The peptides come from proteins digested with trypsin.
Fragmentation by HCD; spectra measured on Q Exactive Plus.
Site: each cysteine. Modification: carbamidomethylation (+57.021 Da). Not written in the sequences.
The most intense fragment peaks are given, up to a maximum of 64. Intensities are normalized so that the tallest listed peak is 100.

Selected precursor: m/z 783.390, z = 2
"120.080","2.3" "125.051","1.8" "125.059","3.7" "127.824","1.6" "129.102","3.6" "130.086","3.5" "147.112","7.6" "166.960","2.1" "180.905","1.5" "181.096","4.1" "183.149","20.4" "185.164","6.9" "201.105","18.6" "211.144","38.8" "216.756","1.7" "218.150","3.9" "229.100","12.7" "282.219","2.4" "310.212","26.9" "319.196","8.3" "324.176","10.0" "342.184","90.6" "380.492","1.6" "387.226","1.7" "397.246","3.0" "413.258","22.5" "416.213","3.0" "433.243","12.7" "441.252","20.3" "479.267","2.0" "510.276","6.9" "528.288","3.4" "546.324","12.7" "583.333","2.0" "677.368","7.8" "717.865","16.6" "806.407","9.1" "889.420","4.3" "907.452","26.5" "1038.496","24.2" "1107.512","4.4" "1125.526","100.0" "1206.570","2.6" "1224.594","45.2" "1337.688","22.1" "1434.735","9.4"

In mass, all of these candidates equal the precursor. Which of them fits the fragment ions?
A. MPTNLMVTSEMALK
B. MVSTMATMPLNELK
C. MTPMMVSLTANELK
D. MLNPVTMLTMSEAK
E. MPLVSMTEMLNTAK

Option E: MPLVSMTEMLNTAK. Tally of matched b and y ions: 5 for A, 3 for B, 3 for C, 4 for D and 19 for E.

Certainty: 0.99
Interpreted peaks: 129.102 (y(1)-H2O), 130.086 (y(1)-NH3), 147.112 (y(1)), 183.149 (PL-CO internal), 201.105 (a(2)), 211.144 (PL internal), 218.150 (y(2)), 229.100 (b(2)), 310.212 (PLV internal), 319.196 (y(3)), 324.176 (b(3)-H2O), 342.184 (b(3)), 397.246 (PLVS internal), 413.258 (a(4)), 416.213 (y(4)-NH3), 433.243 (y(4)), 441.252 (b(4)), 510.276 (b(5)-H2O), 528.288 (b(5)), 546.324 (y(5)), 677.368 (y(6)), 717.865 (y(13)²⁺), 806.407 (y(7)), 889.420 (b(8)), 907.452 (y(8)), 1038.496 (y(9)), 1107.512 (y(10)-H2O), 1125.526 (y(10)), 1206.570 (y(11)-H2O), 1224.594 (y(11)), 1337.688 (y(12)), 1434.735 (y(13))